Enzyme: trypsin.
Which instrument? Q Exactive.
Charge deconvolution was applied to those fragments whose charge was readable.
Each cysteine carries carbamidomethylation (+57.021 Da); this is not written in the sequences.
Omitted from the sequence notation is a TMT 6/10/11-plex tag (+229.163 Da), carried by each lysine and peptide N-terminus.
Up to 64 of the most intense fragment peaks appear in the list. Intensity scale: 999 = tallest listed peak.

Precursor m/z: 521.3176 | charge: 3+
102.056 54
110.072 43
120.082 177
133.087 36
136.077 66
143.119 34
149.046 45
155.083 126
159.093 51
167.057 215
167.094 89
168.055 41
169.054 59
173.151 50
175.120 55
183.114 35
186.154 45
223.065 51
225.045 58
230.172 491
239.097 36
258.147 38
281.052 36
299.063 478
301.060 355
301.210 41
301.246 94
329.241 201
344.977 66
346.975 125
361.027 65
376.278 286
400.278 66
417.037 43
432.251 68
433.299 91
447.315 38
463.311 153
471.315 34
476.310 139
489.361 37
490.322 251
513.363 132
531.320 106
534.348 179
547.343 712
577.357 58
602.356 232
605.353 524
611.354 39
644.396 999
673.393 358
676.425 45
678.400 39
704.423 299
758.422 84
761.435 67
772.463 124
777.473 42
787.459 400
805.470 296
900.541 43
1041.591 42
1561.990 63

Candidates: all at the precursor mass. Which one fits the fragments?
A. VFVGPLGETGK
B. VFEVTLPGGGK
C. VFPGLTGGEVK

B (VFEVTLPGGGK). Matches among the b and y ions: 5 for A, 10 for B and 3 for C.

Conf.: 0.99
Interpreted peaks: 102.056 = E immonium; 120.082 = F immonium; 155.083 = internal PG; 230.172 = tag ion; 301.246 = a(1); 329.241 = b(1); 376.278 = y(1); 433.299 = y(2); 476.310 = b(2); 490.322 = y(3); 547.343 = y(4); 577.357 = a(3); 605.353 = b(3); 644.396 = y(5); 676.425 = a(4); 704.423 = b(4); 777.473 = a(5); 787.459 = b(5)-H2O; 805.470 = b(5); 900.541 = b(6)-H2O